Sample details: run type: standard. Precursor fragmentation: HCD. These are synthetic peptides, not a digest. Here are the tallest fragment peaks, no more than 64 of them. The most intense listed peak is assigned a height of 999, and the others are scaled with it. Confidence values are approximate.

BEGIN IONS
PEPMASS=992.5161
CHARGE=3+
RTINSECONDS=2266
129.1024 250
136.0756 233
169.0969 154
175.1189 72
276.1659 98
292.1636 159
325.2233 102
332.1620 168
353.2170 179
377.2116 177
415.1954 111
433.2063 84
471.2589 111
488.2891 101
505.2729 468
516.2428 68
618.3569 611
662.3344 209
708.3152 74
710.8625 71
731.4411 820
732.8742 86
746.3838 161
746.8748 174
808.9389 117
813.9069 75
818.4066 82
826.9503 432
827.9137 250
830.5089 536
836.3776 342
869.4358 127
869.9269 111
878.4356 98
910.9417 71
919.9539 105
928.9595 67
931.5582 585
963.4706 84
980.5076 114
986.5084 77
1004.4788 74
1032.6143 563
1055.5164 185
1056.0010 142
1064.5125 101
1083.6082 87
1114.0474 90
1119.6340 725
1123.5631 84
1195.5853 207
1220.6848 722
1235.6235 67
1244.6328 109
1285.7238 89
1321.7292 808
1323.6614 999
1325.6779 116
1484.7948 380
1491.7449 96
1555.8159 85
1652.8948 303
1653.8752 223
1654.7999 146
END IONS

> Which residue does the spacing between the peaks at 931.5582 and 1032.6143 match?
They sit 101.0561 apart, and that matches threonine (T) (residue mass 101.0477).

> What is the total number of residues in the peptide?
27 residues.

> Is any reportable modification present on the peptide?
No, none to report.

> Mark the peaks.
175.1189 y1
276.1659 y2
377.2116 y3
505.2729 y4
618.3569 y5
731.4411 y6
830.5089 y7
931.5582 y8
1032.6143 y9
1119.6340 y10
1220.6848 y11
1321.7292 y12
1484.7948 y13
1555.8159 y14
1652.8948 y15
826.9503 y15^2
1244.6328 y23^2
292.1636 b2
488.2891 b4
1195.5853 b11
1323.6614 b12
662.3344 b12^2
710.8625 b13^2
1491.7449 b14
746.3838 b14^2
1654.7999 b15
827.9137 b15^2
878.4356 b16^2
928.9595 b17^2
1235.6235 y23-H2O^2
471.2589 b4-NH3
869.4358 b16-H2O^2
869.9269 b16-NH3^2
919.9539 b17-H2O^2
963.4706 b18-H2O^2
1064.5125 b20-H2O^2
1114.0474 b21-H2O^2
986.5084 precursor-H2O^3
169.0969 int PA
325.2233 int KPV
332.1620 int PAY
433.2063 int PAYT
136.0756 imm Y

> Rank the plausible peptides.
YKPVPTTSTGYQPAYTTSTTVLIQTTR
P(correct): 0.98

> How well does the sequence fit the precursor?
m/z calculated: 992.5169. Resulting error: -0.8 ppm.